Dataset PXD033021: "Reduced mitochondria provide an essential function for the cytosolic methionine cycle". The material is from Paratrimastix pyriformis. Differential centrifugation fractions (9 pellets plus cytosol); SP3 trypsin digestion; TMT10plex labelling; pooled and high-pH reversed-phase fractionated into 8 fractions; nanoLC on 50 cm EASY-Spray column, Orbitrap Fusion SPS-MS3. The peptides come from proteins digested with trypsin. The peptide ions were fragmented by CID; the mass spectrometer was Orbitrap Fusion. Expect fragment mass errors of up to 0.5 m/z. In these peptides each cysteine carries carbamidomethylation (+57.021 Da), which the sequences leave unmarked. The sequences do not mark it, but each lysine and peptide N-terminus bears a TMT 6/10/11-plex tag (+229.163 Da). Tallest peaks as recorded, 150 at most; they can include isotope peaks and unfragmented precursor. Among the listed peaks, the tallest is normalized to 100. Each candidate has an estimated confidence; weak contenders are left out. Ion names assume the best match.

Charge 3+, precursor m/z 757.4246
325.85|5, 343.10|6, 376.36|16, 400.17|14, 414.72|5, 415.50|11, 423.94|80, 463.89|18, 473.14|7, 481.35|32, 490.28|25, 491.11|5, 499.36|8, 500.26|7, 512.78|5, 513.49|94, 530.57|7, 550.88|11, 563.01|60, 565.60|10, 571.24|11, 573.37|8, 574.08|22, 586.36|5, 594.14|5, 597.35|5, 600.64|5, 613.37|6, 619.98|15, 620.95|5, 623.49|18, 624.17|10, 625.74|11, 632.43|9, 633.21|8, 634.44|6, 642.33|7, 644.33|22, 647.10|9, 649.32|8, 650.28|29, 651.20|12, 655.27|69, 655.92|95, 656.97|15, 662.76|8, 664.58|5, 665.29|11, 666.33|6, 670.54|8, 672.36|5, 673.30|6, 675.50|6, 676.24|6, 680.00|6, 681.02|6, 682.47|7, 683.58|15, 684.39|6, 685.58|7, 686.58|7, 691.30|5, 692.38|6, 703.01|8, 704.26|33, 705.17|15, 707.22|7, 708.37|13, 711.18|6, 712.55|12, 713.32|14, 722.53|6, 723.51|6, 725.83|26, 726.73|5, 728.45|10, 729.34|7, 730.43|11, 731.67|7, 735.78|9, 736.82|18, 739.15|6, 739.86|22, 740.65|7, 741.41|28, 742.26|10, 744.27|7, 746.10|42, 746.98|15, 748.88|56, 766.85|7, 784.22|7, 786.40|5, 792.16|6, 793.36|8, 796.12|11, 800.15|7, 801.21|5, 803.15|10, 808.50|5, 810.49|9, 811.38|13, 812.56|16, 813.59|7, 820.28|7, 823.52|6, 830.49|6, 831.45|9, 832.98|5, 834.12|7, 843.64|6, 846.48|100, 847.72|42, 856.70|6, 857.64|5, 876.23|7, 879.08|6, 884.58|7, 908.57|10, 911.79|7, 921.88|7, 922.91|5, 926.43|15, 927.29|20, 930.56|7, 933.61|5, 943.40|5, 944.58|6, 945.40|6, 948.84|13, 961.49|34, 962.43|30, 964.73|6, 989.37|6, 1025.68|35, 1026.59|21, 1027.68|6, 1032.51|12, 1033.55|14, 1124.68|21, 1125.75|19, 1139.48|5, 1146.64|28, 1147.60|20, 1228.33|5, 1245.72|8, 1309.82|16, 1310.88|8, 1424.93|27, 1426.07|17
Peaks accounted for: y1 376.36; y5 2+ 423.94; y6 2+ 481.35; y2 490.28; y2 M+1 491.11; b8 2+ 513.49; b9 2+ 563.01; b3 571.24; y8 2+ 574.08; b10 2+ 619.98; y9 2+ 623.49; y3-H2O 632.43; b4 642.33; y3 650.28; y3 M+1 651.20; b11 2+ 655.27; b5-H2O 723.51; b5 741.41; b5 M+1 742.26; b6 812.56; b6 M+1 813.59; y5 846.48; b7 926.43; y6 961.49; b8 1025.68; b8 M+1 1026.59; y7 1032.51; b9 1124.68; y8 1146.64; y8 M+1 1147.60; y9 1245.72; b11 1309.82; b11 M+1 1310.88; b12 1424.93; b12 M+1 1426.07
Suggested sequence: LIN[+0.9840]AVANVVNADPVCNK
Est. probability: 90%
Also possible: LINAVAN[+0.9840]VVNADPVCNK (5%)
Modifications: deamidation on N3
Molecular formula: C93[13C]8H170N24[15N]2O30S
Precursor error: +0.6 ppm
Intensity explained: 43%
Bonds covered: 13 of 16
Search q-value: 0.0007
Taxon: Paratrimastix pyriformis
Measured neutral mass: 2269.252 Da